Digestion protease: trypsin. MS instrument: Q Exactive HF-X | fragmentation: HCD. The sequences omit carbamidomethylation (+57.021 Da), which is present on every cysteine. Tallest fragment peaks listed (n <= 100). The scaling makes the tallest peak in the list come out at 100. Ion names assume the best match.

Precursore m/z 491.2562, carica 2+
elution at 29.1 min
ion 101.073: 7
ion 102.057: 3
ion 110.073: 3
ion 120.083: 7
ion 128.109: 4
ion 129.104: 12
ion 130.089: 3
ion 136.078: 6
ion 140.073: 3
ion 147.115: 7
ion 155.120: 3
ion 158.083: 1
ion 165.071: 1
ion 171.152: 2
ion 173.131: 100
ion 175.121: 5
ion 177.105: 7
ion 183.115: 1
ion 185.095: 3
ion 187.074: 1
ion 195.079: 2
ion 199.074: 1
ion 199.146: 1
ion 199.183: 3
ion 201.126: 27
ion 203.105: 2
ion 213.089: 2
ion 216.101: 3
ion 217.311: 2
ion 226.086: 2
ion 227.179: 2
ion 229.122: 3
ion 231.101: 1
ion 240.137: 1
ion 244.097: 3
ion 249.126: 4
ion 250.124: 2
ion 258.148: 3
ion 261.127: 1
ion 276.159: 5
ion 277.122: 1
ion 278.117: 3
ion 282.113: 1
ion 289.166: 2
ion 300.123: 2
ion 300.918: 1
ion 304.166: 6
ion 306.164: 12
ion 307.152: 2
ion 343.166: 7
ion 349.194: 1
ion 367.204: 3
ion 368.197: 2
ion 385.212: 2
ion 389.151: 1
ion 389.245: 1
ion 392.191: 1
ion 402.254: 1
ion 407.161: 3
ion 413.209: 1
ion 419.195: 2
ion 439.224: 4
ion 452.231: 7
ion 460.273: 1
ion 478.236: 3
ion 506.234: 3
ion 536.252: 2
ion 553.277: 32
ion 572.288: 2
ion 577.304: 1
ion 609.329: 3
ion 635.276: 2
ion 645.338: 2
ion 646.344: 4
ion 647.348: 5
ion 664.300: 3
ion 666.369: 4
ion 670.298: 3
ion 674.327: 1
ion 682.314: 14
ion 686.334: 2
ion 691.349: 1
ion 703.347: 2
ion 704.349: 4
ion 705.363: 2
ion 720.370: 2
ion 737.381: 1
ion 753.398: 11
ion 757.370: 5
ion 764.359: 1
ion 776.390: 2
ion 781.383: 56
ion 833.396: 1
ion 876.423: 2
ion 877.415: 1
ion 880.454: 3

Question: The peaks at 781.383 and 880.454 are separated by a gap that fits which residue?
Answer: Difference 99.071, in line with valine (V) (residue mass 99.068).

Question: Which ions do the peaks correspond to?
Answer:
147.115	y1
276.159	y2
439.224	y3
682.314	y5
781.383	y6
880.454	y7
201.126	b2
129.104	y1-H2O
130.089	y1-NH3
258.148	y2-H2O
664.300	y5-H2O
764.359	y6-NH3
183.115	b2-H2O
173.131	a2
171.152	VV-CO internal
199.146	VV internal
216.101	EN-CO internal
226.086	EN-H2O internal
229.122	VE internal
244.097	EN internal
278.117	NY internal
343.166	VEN internal
389.151	ENY-H2O internal
407.161	ENY internal
506.234	VENY internal
102.057	imm E
136.078	imm Y

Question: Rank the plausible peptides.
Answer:
1. TVVENYEK (confidence 0.99)
Likely interfering peptide: ETSITYNR (2+), giving y1 175.121, b2 231.101, y2 289.166, y3 452.231, y4 553.277, y5 666.369, y6 753.398